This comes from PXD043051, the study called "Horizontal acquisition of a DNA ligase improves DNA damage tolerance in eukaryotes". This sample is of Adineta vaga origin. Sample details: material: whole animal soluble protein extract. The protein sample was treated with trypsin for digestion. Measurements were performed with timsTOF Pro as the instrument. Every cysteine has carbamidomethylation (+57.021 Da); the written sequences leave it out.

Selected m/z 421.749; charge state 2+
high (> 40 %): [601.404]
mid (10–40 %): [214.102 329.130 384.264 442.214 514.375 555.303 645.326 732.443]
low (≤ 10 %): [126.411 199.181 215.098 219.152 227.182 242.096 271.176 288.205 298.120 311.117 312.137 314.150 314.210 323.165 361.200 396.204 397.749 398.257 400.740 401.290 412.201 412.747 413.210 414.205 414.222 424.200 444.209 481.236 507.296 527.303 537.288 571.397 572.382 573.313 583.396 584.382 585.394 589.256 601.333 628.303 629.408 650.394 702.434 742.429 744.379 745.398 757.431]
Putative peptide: unassigned